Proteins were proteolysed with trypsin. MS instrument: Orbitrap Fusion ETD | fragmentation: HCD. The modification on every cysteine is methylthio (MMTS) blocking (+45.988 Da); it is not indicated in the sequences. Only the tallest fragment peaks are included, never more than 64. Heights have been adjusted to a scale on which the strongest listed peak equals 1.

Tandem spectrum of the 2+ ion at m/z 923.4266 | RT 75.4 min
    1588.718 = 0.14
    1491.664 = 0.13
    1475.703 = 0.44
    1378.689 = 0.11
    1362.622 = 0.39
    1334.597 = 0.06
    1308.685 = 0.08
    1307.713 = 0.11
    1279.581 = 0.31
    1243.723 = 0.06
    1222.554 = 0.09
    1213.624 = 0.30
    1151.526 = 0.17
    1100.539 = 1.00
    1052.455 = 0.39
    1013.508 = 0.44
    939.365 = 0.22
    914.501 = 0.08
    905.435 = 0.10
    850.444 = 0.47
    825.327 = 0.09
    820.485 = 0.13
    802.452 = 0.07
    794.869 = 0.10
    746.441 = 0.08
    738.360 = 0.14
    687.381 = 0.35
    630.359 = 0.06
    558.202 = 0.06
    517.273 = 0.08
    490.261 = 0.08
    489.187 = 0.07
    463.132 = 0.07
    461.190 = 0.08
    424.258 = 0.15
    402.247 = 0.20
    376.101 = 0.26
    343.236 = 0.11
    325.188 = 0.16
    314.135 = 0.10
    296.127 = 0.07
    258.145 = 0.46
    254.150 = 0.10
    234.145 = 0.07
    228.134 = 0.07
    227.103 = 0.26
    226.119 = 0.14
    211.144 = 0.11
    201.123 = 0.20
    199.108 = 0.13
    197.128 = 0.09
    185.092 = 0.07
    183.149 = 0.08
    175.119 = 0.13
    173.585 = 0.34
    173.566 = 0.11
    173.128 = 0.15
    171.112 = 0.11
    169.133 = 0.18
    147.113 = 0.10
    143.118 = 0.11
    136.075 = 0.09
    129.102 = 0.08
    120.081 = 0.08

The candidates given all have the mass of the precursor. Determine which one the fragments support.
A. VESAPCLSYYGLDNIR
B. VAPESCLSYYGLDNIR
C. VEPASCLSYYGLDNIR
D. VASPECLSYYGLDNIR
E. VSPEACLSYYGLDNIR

The answer is D. Matched b and y ion counts: 10 for A, 11 for B, 10 for C, 15 for D and 10 for E.

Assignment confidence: secure
Marked peaks:
136.075: Imm-Y
143.118: a2
171.112: b2
173.128: int. LS-CO
175.119: y1
185.092: int. SP
199.108: int. PE-CO
201.123: int. LS
227.103: int. PE
228.134: int. NI
258.145: b3
296.127: int. SPE-H2O
314.135: int. SPE
376.101: int. PEC
402.247: y3
463.132: int. SPEC
489.187: int. PECL
517.273: y4
630.359: y5
687.381: y6
794.869: y13^2
850.444: y7
1013.508: y8
1100.539: y9
1213.624: y10
1362.622: y11
1491.664: y12
1588.718: y13